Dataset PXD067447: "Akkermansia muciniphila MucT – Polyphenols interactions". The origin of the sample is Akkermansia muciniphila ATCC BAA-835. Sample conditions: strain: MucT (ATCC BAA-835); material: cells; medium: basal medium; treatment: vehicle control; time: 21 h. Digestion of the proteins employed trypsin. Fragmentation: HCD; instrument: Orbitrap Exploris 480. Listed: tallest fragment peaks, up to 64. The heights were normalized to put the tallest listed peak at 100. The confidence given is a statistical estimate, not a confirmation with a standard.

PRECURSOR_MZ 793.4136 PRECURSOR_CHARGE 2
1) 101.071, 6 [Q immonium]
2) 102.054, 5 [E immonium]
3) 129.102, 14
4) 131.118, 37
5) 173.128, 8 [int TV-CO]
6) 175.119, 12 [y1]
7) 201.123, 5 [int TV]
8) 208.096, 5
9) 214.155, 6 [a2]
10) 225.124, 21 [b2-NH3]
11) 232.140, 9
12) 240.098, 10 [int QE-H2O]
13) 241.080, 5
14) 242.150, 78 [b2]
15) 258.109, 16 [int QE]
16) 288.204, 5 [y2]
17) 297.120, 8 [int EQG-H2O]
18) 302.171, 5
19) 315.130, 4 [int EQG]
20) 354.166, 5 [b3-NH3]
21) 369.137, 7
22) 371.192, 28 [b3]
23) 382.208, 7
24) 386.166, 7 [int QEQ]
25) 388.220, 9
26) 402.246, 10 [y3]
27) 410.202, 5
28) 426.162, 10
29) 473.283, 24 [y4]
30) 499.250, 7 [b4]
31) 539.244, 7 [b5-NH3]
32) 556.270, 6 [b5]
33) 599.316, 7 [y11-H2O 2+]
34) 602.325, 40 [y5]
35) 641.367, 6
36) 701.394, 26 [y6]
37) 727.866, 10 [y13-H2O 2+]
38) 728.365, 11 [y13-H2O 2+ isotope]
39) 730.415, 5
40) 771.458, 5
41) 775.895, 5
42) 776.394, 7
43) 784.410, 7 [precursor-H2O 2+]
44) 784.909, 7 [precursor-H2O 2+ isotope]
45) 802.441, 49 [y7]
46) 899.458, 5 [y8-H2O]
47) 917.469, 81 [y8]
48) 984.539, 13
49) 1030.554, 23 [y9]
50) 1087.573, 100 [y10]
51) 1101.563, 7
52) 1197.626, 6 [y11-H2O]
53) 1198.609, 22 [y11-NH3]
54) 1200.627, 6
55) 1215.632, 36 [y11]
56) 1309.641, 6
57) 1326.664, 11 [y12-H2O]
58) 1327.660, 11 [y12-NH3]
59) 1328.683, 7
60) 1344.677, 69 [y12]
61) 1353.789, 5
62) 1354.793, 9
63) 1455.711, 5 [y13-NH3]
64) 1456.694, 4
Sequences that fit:
1. LQEQGLDTVEANLR (almost certain)
Modifications: none
Chemical formula: C66H112N20O25
Monoisotopic mass: 1584.8107 Da
Intensity explained: 80%
From protein: Riboflavin biosynthesis protein RibBA (ribBA, B2UNE8)
Residues: 313-326
Observed mass: 1584.813 Da
Stretches of unproven order: L1-Q2